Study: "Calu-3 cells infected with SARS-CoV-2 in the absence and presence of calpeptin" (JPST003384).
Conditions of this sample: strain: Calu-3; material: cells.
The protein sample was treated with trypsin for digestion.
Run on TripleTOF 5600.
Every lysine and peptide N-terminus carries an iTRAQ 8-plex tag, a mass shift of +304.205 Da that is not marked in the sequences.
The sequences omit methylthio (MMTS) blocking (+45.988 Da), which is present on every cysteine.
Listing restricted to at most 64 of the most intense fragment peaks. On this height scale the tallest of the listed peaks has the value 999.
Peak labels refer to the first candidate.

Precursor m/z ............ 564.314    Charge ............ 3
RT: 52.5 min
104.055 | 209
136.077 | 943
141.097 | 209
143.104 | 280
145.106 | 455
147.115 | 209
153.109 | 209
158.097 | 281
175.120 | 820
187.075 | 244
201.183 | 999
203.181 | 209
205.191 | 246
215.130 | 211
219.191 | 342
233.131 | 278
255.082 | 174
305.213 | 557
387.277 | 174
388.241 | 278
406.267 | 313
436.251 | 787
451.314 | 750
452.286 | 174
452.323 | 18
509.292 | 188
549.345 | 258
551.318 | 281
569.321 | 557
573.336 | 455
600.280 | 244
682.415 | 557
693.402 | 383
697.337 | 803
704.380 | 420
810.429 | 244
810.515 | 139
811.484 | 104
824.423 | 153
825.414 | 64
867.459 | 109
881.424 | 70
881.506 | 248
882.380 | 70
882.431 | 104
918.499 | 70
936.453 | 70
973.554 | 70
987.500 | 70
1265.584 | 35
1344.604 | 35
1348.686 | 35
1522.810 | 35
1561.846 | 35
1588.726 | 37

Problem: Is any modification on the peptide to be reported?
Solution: No.

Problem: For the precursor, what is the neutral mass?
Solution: Applying (m/z − 1.00728) × 3 yields 1689.920 Da.

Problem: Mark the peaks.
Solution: immonium Y (136.077), y1 (175.120), tag ion (305.213), b1 (406.267), b2-H2O (551.318), b2 (569.321), y4 (600.280), b3 (682.415), y5 (697.337), y6 (810.429), b5 (881.506)

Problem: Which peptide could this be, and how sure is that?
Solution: TYLQALPYFDR
Confidence in the match: good